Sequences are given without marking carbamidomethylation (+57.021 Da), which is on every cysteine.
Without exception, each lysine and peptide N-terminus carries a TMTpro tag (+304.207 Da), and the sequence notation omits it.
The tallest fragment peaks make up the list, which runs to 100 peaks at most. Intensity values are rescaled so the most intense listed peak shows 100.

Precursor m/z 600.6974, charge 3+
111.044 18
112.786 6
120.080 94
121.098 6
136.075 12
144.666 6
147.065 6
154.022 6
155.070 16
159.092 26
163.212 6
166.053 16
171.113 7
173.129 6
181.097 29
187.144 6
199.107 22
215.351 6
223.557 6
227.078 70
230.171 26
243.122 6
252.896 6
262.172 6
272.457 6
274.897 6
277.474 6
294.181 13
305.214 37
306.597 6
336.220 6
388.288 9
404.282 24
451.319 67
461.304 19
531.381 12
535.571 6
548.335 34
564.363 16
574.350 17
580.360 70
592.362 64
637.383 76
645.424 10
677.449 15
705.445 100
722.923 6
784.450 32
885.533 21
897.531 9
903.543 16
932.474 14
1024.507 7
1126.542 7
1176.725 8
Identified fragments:
m/z 451.319: y1
m/z 580.360: y2
m/z 637.383: y3
m/z 784.450: y4
m/z 897.531: y5
m/z 404.282: b1
m/z 592.362: b3
m/z 705.445: b4
m/z 903.543: b6
m/z 574.350: b3-18
m/z 885.533: b6-18
m/z 564.363: a3
m/z 677.449: a4
m/z 171.113: PT-28 internal
m/z 181.097: PT-18 internal
m/z 199.107: PT internal
m/z 120.080: immonium F
m/z 305.214: cleaved tag
Sequence: VSTLPTLFGEK
Reliability: 0.99
Modifications: only the fixed ones; Mass error: +0.8 ppm; Explained intensity: 62%; Bond coverage: 8 of 10; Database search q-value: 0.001; Observed mass: 1799.070 Da

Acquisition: Protein digestion was performed with trypsin. Measurements were performed with Orbitrap Exploris 480 as the instrument. The software merged each recognised isotope cluster into one peak at charge 1.